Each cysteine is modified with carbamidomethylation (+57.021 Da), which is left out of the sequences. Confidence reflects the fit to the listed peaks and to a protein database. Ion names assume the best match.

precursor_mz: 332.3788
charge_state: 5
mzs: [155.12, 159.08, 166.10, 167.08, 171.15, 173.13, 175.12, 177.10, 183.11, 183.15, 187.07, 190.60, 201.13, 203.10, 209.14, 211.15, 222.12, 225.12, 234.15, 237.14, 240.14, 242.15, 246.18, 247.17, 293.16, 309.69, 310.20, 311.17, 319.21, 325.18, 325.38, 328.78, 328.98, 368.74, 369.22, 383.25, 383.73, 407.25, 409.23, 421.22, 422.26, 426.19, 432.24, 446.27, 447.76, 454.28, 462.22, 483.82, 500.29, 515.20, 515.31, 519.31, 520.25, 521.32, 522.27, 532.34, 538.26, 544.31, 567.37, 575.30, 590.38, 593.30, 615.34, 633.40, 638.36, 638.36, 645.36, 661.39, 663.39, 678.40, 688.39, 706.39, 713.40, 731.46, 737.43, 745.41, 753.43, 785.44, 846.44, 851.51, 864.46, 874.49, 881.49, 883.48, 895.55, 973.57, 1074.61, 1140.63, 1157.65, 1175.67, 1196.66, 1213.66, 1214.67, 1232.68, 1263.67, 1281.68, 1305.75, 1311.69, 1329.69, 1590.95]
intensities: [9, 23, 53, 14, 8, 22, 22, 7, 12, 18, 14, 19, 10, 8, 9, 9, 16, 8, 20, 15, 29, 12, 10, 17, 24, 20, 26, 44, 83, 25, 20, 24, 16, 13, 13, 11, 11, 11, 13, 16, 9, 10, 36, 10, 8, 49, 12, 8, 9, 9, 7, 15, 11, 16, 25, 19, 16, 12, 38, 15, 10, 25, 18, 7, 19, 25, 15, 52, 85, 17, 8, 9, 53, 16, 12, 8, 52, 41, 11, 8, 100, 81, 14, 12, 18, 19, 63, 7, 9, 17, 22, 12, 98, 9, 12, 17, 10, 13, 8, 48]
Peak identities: 166.10 [y(3)++]; 234.15 [y(2)]; 240.14 [b(2)-H2O]; 311.17 [b(3)-H2O]; 328.78 [precursor-H2O^5]; 328.98 [precursor-NH3^5]; 369.22 [y(7)++]; 426.19 [b(4)]; 638.36 [y(6)]; 737.43 [y(7)]; 874.49 [y(8)]; 973.57 [y(9)]; 1074.61 [y(10)]; 1157.65 [y(11)-H2O]; 1175.67 [y(11)]; 1214.67 [y(12)-H2O]; 1232.68 [y(12)]; 1311.69 [y(13)-H2O]; 1329.69 [y(13)]
Call: EKAN(-nh3)GTTVHVGIHPSK (75%)

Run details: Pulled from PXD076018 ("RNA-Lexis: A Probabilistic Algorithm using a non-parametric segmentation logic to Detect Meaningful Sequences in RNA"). Derived from Homo sapiens. The protease used was trypsin. The spectra were recorded on Orbitrap Exploris 480. Processing: isotope clusters collapsed and converted to charge 1; other peaks left as measured.